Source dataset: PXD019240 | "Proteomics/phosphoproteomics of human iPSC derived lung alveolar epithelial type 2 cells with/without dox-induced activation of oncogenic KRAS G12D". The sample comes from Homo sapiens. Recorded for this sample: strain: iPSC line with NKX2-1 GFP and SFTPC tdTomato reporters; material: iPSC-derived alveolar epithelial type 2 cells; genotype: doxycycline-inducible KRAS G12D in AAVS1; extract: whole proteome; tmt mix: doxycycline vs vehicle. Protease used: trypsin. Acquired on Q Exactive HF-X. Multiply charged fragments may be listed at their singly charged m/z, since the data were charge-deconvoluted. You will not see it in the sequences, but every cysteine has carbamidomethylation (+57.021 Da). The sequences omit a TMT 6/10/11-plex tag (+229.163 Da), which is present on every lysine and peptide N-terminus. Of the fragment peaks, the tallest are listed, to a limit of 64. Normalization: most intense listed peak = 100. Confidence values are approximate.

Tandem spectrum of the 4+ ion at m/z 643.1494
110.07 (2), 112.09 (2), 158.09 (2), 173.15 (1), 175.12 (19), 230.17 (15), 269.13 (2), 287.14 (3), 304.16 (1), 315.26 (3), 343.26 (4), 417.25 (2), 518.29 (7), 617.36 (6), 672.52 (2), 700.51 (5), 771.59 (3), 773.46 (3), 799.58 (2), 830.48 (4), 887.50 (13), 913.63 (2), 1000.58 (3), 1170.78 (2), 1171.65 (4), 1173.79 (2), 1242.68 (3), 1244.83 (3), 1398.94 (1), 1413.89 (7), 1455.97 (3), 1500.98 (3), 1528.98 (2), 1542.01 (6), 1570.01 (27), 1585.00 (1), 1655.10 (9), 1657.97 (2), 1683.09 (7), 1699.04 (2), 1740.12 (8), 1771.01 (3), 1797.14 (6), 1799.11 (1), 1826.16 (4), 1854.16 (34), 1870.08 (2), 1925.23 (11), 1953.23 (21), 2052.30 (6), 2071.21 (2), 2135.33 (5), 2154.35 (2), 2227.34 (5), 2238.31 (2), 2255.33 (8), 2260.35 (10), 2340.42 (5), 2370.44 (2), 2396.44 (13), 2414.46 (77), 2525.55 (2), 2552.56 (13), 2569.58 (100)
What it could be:
1. IKVNGKAGNLGGGVVTIER: 99%
Mods: only the fixed ones; Elemental formula: C105[13C]12H204N29[15N]3O31; Theoretical neutral mass: 2568.5684 Da; Error: +0.0 ppm; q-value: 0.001; From protein: Large ribosomal subunit protein eL22 (RPL22, P35268); Location: 47-65; Order taken from the database: G5-K6
Annotation: 112.09 is Imm-R-NH3, 158.09 is y1-NH3, 175.12 is y1, 230.17 is intact tag, 287.14 is y2-NH3, 304.16 is y2, 315.26 is a1, 343.26 is b1, 417.25 is y3, 518.29 is y4, 617.36 is y5, 672.52 is a2, 700.51 is b2, 771.59 is a3, 773.46 is y7, 799.58 is b3, 830.48 is y8, 887.50 is y9, 913.63 is b4, 1000.58 is y10, 1171.65 is y12, 1242.68 is y13, 1398.94 is b7, 1455.97 is b8, 1542.01 is a9, 1570.01 is b9, 1655.10 is a10, 1683.09 is b10, 1740.12 is b11, 1771.01 is y16, 1797.14 is b12, 1826.16 is a13, 1854.16 is b13, 1870.08 is y17, 1925.23 is a14, 1953.23 is b14, 2052.30 is b15, 2135.33 is b16-H2O, 2227.34 is y18, 2569.58 is precursor